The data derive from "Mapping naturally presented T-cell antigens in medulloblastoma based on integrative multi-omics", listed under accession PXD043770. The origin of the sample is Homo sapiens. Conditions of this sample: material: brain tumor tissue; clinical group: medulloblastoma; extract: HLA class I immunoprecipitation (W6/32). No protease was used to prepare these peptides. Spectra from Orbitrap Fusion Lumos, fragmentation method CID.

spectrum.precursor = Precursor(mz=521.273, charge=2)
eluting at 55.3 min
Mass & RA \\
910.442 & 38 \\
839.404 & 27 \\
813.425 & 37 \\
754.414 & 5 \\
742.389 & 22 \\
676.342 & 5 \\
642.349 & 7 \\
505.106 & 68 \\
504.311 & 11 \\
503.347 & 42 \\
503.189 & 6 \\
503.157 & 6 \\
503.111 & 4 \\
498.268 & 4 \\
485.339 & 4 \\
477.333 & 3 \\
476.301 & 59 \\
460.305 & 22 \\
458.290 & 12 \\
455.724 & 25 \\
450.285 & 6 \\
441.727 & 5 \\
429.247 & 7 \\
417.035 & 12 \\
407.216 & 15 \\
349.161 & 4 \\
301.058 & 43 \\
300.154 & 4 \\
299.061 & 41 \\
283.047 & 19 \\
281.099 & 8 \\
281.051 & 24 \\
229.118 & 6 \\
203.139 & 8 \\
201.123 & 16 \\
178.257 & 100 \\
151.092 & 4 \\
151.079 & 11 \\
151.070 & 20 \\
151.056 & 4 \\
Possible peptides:
- DLAGRYYAL: 99%
Mods: none
Elemental formula: C48H72N12O14
Share of listed intensity explained: 27%
Cleavages seen: 5 of 8
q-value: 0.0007
Taxon: Homo sapiens
Precursor neutral mass: 1040.531 Da
Order taken from the database: D1-L2, G4-Y6
Fragment matches:
ion	m/z
b8	910.44
y7	813.43
b7	839.40
b8++	455.72
y6	742.39
a2	201.12
y7++	407.22
y2	203.14
b2	229.12
b6	676.34
b3	300.15